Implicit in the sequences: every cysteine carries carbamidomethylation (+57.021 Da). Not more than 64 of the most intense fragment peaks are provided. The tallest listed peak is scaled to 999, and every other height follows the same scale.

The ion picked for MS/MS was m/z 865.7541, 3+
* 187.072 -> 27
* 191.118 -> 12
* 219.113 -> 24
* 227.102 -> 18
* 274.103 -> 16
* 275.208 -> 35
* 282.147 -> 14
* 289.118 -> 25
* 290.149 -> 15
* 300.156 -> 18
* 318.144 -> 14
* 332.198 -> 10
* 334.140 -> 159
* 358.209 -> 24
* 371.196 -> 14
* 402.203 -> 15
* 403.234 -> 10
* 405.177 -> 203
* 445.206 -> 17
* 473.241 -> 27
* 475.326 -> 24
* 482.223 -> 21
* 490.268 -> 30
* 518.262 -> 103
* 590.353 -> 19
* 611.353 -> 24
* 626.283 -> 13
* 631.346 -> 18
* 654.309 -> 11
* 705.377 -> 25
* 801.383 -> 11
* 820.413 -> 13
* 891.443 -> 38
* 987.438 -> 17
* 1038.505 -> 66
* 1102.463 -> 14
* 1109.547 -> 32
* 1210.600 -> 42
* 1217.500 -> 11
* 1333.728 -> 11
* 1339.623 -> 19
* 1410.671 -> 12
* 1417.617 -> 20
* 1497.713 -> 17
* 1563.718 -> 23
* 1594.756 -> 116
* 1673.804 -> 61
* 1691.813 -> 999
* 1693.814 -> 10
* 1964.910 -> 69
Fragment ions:
- y2, 275.208
- y4, 475.326
- y5, 590.353
- y6, 705.377
- y7, 820.413
- y8, 891.443
- y9, 1038.505
- y10, 1109.547
- y11, 1210.600
- y12, 1339.623
- y13, 1410.671
- y14, 1497.713
- y15, 1594.756
- y16, 1691.813
- y19, 1964.910
- b2, 187.072
- b3, 334.140
- b4, 405.177
- b5, 518.262
- b6, 631.346
- y16-18, 1673.804
- a5, 490.268
- internal AF-28, 191.118
- internal AF, 219.113
- internal EP, 227.102
- internal SGE, 274.103
- internal PPS, 282.147
- internal AFA, 290.149
- internal FAL, 332.198
- internal AFAL, 403.234
- internal PPSAE, 482.223
Candidate peptides:
* DAFALISGEPPSAETAFADDDSIKK (99%)
Modified residues: none; Formula: C114H175N27O42; Theoretical neutral mass: 2594.2388 Da; Precursor mass error: +0.6 ppm; Bonds covered: 19 of 24; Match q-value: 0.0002; From protein: 7alpha-cephem-methoxylase P8 chain (BJF96_g292, A0A2J8F8M8); Location: 62-86; Neutral mass: 2594.240 Da; Stretches of unproven order: D1-A2, S7-E9, S22-I23

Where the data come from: The sample derives from Verticillium dahliae JR2. Sample conditions: strain: JR2; material: mycelium; medium: simulated xylem medium; time: 2 days; extract: GFP pull-down eluate. The protein sample was treated with trypsin for digestion. The mass spectrometer was Q Exactive HF. Fragment m/z values are singly charged equivalents where a charge could be assigned, and as recorded otherwise.